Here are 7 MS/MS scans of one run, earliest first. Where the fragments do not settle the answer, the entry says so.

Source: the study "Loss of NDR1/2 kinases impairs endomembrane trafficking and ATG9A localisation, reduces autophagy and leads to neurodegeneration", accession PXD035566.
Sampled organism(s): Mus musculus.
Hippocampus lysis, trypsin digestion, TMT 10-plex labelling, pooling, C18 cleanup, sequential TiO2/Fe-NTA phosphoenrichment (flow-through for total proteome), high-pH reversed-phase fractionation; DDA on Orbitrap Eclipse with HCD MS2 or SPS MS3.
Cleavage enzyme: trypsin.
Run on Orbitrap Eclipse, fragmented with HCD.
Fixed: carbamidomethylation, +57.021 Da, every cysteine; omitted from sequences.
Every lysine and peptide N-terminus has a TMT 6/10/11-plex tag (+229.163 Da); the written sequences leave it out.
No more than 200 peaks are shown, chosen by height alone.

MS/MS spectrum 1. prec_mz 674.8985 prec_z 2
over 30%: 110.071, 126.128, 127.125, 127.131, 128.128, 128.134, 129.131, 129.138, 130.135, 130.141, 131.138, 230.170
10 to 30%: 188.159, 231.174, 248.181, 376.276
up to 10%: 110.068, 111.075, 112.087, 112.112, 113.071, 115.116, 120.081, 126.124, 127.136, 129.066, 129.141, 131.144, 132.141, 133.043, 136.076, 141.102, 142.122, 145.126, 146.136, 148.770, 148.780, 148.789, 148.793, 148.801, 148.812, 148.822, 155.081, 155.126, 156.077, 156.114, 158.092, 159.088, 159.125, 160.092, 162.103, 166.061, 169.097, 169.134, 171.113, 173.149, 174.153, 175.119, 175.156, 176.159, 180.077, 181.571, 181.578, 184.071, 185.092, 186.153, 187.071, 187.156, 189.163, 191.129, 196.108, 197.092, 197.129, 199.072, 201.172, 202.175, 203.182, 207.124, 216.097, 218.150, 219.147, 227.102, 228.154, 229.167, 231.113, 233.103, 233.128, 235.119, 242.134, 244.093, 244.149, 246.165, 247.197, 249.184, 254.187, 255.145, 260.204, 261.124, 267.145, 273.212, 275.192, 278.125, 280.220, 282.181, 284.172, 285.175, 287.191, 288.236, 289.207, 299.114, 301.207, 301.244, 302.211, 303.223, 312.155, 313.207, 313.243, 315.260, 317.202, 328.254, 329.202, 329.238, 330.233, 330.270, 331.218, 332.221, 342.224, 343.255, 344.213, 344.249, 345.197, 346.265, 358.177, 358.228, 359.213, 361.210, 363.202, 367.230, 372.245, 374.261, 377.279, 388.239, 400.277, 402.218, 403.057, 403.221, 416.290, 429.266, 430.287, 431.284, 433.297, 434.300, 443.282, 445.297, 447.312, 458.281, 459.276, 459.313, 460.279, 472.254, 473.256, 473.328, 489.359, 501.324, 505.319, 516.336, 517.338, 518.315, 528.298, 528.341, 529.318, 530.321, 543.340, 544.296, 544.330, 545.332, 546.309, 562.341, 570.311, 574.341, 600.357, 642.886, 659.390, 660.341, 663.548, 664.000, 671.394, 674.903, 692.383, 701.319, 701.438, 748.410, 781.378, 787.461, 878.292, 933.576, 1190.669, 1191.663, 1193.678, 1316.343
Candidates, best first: none found

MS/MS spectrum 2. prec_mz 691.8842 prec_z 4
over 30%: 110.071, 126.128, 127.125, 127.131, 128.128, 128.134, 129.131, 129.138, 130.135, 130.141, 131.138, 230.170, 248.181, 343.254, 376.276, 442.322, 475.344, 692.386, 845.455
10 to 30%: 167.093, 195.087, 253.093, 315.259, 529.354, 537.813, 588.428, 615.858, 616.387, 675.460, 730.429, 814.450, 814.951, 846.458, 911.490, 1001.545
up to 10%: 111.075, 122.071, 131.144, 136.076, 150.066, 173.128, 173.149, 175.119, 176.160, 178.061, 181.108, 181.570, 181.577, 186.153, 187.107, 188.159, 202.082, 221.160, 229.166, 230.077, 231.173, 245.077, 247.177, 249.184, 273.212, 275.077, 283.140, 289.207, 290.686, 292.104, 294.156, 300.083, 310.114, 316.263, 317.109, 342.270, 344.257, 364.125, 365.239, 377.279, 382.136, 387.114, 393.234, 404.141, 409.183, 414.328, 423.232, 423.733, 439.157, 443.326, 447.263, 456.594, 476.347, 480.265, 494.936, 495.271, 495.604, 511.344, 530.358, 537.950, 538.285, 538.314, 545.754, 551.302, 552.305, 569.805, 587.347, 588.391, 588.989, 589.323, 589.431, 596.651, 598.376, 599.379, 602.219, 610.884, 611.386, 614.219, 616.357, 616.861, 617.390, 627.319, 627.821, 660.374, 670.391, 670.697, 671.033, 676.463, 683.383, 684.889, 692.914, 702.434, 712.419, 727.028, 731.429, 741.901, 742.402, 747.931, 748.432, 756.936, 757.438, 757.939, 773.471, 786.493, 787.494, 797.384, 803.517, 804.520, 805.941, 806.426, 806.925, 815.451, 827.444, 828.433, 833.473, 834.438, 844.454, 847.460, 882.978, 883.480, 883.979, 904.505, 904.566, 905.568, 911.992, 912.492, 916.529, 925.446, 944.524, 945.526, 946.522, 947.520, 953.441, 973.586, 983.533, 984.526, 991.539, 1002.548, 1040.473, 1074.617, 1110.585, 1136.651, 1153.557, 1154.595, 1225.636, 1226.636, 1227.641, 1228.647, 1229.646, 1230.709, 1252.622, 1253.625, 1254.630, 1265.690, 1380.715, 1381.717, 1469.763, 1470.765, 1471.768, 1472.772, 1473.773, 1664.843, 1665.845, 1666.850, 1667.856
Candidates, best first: not identified

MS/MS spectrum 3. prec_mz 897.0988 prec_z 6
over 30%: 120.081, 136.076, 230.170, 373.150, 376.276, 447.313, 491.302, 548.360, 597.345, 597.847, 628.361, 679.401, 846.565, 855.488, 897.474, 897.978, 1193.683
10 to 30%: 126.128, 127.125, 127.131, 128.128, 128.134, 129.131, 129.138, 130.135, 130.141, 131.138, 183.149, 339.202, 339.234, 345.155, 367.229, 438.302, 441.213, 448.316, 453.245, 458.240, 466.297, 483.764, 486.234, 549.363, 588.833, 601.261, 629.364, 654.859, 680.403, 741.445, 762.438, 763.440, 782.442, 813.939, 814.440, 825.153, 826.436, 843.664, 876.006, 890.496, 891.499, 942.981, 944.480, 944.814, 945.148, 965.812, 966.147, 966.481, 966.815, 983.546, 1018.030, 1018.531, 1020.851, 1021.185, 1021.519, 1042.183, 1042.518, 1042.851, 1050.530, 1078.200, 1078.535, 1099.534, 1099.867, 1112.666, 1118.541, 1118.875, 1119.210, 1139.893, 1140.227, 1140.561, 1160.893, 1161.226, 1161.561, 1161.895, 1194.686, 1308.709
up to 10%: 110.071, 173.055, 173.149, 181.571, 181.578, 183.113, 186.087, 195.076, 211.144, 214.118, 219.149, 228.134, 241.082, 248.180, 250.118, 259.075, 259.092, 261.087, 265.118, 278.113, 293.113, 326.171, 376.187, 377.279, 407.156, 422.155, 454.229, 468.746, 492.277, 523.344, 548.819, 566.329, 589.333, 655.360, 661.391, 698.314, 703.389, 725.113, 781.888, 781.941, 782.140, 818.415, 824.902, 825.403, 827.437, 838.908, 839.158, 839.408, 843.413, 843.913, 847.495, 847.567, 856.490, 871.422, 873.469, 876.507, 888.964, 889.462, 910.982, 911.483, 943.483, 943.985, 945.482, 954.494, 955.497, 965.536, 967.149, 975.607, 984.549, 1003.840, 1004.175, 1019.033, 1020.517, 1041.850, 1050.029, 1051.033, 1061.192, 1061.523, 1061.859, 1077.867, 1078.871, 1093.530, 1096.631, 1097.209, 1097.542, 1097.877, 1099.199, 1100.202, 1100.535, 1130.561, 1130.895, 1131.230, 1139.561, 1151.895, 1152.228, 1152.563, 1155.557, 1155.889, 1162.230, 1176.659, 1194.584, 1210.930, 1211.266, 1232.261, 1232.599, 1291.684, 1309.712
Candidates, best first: no peptide assigned

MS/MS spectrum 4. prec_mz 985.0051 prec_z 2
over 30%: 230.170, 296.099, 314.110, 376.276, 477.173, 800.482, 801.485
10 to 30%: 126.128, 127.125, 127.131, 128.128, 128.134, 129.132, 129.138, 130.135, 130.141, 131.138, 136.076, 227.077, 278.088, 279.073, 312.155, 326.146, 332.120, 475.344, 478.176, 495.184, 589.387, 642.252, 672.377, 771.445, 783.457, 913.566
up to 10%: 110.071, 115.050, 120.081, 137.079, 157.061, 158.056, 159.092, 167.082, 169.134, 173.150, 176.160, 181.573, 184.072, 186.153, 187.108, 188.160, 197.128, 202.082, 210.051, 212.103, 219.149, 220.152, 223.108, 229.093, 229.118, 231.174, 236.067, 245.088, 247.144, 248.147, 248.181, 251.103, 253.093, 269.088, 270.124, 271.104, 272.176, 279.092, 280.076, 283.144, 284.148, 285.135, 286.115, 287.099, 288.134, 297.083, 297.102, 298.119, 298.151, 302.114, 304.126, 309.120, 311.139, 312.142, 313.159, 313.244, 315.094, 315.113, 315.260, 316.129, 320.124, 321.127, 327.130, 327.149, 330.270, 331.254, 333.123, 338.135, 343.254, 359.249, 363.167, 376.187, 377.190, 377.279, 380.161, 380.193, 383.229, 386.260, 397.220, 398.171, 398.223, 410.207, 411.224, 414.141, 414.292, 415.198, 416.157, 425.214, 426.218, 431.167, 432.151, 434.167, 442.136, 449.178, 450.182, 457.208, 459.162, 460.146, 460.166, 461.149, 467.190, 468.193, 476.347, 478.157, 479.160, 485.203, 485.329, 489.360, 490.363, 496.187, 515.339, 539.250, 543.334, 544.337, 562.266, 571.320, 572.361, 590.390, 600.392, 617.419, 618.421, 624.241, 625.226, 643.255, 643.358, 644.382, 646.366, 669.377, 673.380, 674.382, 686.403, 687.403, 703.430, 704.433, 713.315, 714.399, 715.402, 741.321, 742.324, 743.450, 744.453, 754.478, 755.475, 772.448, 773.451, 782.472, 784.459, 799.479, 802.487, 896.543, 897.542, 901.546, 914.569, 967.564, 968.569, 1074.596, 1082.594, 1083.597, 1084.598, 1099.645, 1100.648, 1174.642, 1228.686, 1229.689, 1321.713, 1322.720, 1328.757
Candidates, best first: unassigned
Part of the spectrum fits: LAEEVPVDVASYLYTGDFHQLK, 3+, precursor 984.86. Ions: y1 376.276, b2 414.292, y2 489.360, b3 543.334, y3 617.419, b4 672.377, y4 754.478, b5 771.445, y5 901.546, b7 967.564, b8 1082.594, y8 1174.642

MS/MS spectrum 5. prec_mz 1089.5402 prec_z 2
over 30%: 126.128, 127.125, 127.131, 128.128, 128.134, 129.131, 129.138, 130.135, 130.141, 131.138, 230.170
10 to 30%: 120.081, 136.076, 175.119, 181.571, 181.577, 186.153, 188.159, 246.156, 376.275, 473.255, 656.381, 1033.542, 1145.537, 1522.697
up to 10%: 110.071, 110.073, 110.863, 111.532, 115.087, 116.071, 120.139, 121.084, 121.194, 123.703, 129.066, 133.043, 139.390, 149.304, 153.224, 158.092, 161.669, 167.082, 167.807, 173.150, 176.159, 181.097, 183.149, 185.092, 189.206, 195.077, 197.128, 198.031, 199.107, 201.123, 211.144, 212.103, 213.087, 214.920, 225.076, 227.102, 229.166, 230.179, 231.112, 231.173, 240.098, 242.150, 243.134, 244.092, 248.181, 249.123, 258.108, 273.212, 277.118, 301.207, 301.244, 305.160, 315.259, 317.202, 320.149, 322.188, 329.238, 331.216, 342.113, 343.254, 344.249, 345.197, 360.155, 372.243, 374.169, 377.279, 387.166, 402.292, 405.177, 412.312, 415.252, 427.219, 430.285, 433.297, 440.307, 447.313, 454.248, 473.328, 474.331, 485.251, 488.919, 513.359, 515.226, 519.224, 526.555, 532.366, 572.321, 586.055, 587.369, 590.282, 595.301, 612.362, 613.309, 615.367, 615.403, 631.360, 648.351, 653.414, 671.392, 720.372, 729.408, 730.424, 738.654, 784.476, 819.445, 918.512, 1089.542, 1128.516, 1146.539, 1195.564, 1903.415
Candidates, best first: none found

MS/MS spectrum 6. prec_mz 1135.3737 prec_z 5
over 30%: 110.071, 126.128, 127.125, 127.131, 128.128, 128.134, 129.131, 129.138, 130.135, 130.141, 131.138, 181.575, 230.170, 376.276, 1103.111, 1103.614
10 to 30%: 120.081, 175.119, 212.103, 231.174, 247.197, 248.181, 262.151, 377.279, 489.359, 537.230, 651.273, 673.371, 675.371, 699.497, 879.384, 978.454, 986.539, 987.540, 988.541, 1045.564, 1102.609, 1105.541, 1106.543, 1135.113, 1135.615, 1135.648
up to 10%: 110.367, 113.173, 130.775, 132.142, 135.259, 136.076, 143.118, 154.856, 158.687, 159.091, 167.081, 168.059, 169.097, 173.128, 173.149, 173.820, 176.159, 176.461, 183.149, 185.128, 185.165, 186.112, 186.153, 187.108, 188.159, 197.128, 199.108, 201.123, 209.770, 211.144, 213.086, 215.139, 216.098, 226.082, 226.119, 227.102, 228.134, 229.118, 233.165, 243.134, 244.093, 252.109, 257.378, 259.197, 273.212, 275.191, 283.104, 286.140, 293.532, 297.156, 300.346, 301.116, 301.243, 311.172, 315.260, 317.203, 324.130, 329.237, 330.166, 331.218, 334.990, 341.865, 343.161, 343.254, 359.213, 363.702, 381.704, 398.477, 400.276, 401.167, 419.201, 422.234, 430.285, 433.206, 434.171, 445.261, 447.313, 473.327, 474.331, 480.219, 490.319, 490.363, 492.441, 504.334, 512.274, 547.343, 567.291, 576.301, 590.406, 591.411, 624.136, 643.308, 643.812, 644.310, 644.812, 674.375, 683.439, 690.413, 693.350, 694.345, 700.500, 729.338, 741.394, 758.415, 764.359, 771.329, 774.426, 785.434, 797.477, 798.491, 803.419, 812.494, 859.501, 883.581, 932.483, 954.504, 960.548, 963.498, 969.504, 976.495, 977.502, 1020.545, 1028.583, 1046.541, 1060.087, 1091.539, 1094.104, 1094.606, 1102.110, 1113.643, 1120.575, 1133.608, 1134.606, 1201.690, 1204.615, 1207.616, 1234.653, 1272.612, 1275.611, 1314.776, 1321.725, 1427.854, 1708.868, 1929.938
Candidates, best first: unassigned

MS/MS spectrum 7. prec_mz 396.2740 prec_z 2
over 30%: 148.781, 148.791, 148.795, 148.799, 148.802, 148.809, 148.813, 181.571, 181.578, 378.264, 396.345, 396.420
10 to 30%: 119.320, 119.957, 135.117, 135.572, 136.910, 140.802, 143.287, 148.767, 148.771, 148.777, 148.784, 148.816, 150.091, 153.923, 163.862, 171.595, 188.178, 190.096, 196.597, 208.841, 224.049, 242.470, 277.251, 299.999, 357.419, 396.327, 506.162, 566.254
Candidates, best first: no reliable match